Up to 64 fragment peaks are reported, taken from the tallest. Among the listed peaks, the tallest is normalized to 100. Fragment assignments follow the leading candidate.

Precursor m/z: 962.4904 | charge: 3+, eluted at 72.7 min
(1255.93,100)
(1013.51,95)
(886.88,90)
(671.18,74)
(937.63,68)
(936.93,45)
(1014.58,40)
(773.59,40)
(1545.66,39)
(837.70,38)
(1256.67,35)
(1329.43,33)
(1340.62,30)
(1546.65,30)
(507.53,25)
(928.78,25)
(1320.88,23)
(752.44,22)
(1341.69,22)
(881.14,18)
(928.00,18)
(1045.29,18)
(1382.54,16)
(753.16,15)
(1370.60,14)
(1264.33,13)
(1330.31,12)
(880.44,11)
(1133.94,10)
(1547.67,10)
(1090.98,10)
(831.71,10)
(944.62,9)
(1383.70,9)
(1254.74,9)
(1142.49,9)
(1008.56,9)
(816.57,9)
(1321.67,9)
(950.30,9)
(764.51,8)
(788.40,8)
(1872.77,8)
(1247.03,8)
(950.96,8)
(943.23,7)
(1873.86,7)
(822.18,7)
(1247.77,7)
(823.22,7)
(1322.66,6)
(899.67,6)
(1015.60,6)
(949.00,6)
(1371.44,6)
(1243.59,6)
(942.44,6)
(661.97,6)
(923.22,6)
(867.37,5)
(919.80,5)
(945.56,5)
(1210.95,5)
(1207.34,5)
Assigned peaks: 788.40 is y(8) | 1013.51 is y(10) +PQ | 507.53 is y(10)^2+ | 1142.49 is y(11) +E | 1243.59 is y(12) +T | 1340.62 is y(13) +P | 671.18 is y(13)^2+ | 752.44 is y(14)^2+ +Y | 816.57 is y(15)^2+ +Q | 1008.56 is y(18)^2+ +RLD | 1133.94 is y(20)^2+ +SY | 1207.34 is y(21)^2+ +F | 1255.93 is y(22)^2+ +P | 837.70 is y(22)^3+ | 1329.43 is y(23)^2+ +F | 886.88 is y(23)^3+ | 1254.74 is b(10) | 1382.54 is b(11) +Q | 1545.66 is b(12) +Y | 773.59 is b(12)^2+ | 822.18 is b(13)^2+ +P | 1872.77 is b(15) +TE | 936.93 is b(15)^2+ | 1264.33 is b(22)^2+ | 1370.60 is b(24)^2+ +IV | 661.97 is y(13)-H2O^2+ | 764.51 is b(12)-H2O^2+ | 928.00 is b(15)-H2O^2+ | 1247.03 is y(22)-NH3^2+ or y(22)-H2O^2+ | 1320.88 is b(23)^2+ or y(23)-NH3^2+ | 1014.58 is y(10) isotope | 1341.69 is y(13) isotope | 1383.70 is b(11) isotope | 1546.65 is b(12) isotope | 1873.86 is b(15) isotope
First choice: VEFPFSYRLDQYPTEPQGDSVAIVK (99%)
PTMs: none
Elemental formula: C133H197N31O41
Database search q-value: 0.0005

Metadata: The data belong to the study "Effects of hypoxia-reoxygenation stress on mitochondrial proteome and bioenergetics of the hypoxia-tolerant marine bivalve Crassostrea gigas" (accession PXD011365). Sample origin: Magallana gigas. The proteins underwent trypsin digestion. The method of fragmentation was CID. MS2 resolution: low (0.5 m/z tolerance).